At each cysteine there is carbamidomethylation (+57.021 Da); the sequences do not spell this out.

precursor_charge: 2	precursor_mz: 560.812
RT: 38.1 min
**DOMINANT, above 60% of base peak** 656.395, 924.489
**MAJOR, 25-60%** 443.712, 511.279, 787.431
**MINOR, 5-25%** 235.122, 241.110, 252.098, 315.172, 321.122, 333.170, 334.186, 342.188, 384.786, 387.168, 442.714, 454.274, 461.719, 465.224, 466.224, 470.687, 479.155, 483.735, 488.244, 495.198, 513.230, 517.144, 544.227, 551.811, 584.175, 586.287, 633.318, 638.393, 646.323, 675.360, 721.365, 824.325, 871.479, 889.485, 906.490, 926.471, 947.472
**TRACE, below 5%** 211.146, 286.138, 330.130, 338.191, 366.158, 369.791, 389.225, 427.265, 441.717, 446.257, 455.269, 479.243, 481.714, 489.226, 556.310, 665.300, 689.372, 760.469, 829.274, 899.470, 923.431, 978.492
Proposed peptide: VPHMPLIEGK, probability 0.99
Modifications: none | Chemical formula: C51H85N13O13S | Calculated mass: 1119.6111 Da | Cleavages seen: 6 of 9 | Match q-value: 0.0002 | Protein match: Protein 4.1 (EPB41L2, A0A3Q1LWK1) | Position in protein: 590-599 | Neutral mass: 1119.609 Da
Annotation: 333.170 -> y3 | 446.257 -> y4 | 656.395 -> y6 | 787.431 -> y7 | 924.489 -> y8 | 511.279 -> y9^2 | 334.186 -> b3 | 465.224 -> b4 | 675.360 -> b6 | 906.490 -> y8-H2O | 899.470 -> b8-H2O | 551.811 -> precursor-H2O^2 | 366.158 -> internal PHM | 455.269 -> internal MPLI | 479.243 -> internal HMPL | 689.372 -> internal PHMPLI

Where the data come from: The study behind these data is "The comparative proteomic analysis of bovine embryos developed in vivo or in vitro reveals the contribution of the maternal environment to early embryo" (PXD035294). Derived from Bos taurus. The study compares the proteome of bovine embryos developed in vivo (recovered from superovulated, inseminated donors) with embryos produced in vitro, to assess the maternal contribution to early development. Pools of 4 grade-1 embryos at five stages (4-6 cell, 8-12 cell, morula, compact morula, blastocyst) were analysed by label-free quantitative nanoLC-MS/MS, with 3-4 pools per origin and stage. The sample: material: pool of 4 embryos; time: 4-6 cell stage. Proteolytic enzyme: trypsin. Note that the instrument was timsTOF.